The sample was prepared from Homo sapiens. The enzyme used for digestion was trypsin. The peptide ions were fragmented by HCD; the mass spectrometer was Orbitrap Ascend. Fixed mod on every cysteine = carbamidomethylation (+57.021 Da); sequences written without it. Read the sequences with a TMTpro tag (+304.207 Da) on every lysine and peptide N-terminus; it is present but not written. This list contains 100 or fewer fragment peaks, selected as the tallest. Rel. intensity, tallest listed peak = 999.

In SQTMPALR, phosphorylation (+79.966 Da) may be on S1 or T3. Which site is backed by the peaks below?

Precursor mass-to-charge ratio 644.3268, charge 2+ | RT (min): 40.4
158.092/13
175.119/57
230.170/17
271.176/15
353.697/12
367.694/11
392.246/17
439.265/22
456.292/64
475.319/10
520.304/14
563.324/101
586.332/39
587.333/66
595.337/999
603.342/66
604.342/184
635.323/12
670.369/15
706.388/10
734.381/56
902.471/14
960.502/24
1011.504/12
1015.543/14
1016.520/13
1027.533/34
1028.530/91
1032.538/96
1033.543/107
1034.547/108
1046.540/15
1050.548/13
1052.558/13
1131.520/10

The peptide is SQT[Phospho]MPALR; the site is T3. On the basis of b1 at 392.246 and b2 at 520.304, the site that fits is T3, not S1.

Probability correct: 99%
Labelled peaks: [(158.092, "y1-NH3"), (175.119, "y1"), (271.176, "y2-NH3"), (392.246, "b1"), (439.265, "y4-NH3"), (456.292, "y4"), (520.304, "b2"), (587.333, "y5"), (595.337, "parent-H3PO4^2"), (603.342, "b3-H3PO4"), (635.323, "parent-H2O^2"), (670.369, "y6-H3PO4"), (734.381, "b4-H3PO4"), (902.471, "b6-H3PO4")]